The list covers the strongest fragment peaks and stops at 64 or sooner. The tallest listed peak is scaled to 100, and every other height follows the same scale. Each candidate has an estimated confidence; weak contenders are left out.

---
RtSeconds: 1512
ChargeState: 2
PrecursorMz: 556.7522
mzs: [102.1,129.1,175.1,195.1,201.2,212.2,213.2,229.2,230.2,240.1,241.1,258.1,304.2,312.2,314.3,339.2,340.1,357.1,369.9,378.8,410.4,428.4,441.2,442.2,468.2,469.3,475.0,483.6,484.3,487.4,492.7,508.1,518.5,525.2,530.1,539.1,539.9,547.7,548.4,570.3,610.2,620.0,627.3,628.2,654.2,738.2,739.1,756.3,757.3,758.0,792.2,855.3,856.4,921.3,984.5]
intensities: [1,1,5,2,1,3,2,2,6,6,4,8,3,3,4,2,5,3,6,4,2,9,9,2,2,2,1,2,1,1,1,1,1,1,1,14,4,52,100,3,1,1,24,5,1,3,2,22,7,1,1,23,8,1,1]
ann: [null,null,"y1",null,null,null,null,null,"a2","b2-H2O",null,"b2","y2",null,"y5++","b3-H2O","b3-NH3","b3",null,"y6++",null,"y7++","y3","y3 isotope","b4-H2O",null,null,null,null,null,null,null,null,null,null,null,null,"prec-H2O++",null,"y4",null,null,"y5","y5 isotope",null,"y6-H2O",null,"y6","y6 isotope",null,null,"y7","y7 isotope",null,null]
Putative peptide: QEVEGEHER (very high)
Modified residues: none
Theoretical neutral mass: 1111.4894 Da
Explained intensity: 56%
Cleavages seen: 7 of 8
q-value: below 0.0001
Neutral mass: 1111.490 Da
Stretches of unproven order: Q1-E2

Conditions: Proteins were digested with trypsin. Dissociation method: HCD. Fragment m/z values are accurate only to about 0.5.